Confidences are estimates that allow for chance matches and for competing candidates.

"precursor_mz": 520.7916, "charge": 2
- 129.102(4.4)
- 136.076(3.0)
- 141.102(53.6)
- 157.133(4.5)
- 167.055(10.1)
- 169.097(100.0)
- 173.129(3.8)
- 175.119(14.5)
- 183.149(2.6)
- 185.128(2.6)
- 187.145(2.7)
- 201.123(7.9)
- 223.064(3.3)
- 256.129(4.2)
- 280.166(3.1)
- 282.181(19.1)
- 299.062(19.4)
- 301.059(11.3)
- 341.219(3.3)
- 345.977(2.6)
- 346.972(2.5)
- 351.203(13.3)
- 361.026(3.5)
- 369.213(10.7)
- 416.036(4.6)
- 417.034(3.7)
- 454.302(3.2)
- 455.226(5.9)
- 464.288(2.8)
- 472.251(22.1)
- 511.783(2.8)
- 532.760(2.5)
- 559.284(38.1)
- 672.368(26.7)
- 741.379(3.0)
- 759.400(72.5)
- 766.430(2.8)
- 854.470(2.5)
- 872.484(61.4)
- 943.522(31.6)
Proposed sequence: PALSLSPAER (prob. 99%)
Formula: C45H77N13O15; Monoisotopic mass: 1039.5662 Da; Mass error: +2.3 ppm; Intensity explained: 85%; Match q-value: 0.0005; Protein's organism: Burkholderia thailandensis; Neutral mass: 1039.569 Da; Residues whose order the peaks leave open: P7-E9
Fragment ions: 175.119 -> y1 +R; 472.251 -> y4 +PAE; 559.284 -> y5 +S; 672.368 -> y6 +L; 759.400 -> y7 +S; 872.484 -> y8 +L; 943.522 -> y9 +A; 169.097 -> b2 +PA; 282.181 -> b3 +L; 369.213 -> b4 +S; 455.226 -> y4-NH3; 854.470 -> y8-H2O; 351.203 -> b4-H2O; 464.288 -> b5-H2O; 141.102 -> a2; 341.219 -> a4; 511.783 -> prec-H2O^2; 157.133 -> AL-CO internal; 173.129 -> LS-CO internal; 185.128 -> AL internal; 201.123 -> LS internal; 256.129 -> SPA internal

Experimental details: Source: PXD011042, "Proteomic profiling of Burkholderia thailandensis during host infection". The study covers Homo sapiens and Burkholderia thailandensis. Click reaction with biotin-alkyne and streptavidin enrichment; short SDS-PAGE lane cut into 10 bands, in-gel trypsin digestion; nanoLC C18 coupled to Q Exactive, data-dependent top-15, label-free spectral counting. Sample conditions: extract: total lysate (input); fraction: gel band 9. The proteins were cleaved with trypsin. Measured on Q Exactive.